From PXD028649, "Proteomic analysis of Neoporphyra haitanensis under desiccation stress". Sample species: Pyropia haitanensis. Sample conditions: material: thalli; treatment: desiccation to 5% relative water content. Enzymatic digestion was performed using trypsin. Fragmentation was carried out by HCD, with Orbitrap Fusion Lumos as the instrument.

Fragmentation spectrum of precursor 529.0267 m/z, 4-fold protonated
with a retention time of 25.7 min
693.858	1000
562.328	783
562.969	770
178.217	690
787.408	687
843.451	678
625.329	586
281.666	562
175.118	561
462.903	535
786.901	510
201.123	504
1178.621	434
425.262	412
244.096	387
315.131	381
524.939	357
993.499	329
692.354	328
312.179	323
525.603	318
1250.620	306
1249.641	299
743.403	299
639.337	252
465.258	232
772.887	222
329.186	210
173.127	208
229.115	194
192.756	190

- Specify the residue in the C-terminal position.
  Arginine, written R.

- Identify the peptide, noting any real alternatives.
    AGADIISVHAEGESTIHLHR, 0.99

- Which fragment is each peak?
  - 175.118: y1
- 244.096: internal GAD
- 281.666: y4^2
- 312.179: y2
- 315.131: b4
- 425.262: y3
- 462.903: y12^3
- 524.939: y14^3
- 562.328: y4
- 625.329: y11^2
- 693.858: y12^2
- 743.403: y13^2
- 786.901: y14^2
- 787.408: y14^2+i
- 843.451: y15^2
- 1178.621: y10
- 1249.641: y11
- 1250.620: b13

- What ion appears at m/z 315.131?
  The peak at m/z 315.131 belongs to b4, i.e. the first 4 residues (AGAD), charge 1+.